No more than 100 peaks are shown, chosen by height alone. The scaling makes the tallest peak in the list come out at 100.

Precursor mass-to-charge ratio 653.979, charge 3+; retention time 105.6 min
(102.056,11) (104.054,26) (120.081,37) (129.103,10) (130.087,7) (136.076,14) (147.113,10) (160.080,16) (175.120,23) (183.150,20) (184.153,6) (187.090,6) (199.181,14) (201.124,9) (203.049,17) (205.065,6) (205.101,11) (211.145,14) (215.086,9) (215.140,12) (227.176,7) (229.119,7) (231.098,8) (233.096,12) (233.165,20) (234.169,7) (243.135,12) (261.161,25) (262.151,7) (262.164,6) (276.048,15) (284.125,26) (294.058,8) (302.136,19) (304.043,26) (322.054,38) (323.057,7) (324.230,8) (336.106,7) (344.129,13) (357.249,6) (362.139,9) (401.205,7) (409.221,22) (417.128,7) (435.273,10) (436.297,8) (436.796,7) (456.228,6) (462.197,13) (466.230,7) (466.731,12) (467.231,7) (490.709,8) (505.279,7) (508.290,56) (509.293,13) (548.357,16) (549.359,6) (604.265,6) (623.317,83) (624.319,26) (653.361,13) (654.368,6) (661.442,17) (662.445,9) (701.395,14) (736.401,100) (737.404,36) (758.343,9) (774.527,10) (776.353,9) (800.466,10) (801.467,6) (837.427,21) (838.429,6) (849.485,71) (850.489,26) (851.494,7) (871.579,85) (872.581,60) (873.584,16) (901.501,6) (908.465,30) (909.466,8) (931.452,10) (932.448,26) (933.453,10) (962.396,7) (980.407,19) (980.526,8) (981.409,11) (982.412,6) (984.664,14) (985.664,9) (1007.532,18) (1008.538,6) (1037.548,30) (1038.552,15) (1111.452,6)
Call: MTELETAM[Oxidation]GMIIDVFSR [0.99]
Modified residues: oxidation on M8
Elemental formula: C83H138N20O28S3
Monoisotopic mass: 1958.9152 Da
Bond coverage: 13 of 16
Residues the ladder does not order: M1-T2, L4-E5, T6-A7
Assigned peaks: 736.401 y6, 623.317 y5, 849.485 y7, 508.290 y4, 120.081 imm(F), 737.404 y6 isotope, 1037.548 y9, 104.054 imm(M), 284.125 int(ETA-H2O), 850.489 y7 isotope, 624.319 y5 isotope, 175.120 y1, 409.221 y3, 980.407 b9, 302.136 int(ETA), 1038.552 y9 isotope, 199.181 int(II-CO), 344.129 b3-H2O, 509.293 y4 isotope, 243.135 int(EL), 215.140 int(EL-CO), 233.096 b2, 205.101 a2, 102.056 imm(E), 981.409 b9 isotope, 215.086 b2-H2O, 201.124 int(ID-CO), 776.353 b7, 758.343 b7-H2O, 362.139 b3, 231.098 int(TE), 980.526 y8, 851.494 y7 2nd isotope, 227.176 int(II), 962.396 b9-H2O, 336.106 int(M[Oxidation]GM), 229.119 int(ID), 262.151 y2, 604.265 b5, 205.065 int(M[Oxidation]G), 1111.452 b10, 982.412 b9 2nd isotope

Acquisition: Material from Homo sapiens was analysed. Proteins were subjected to digestion with trypsin. The experiment used HCD for fragmentation.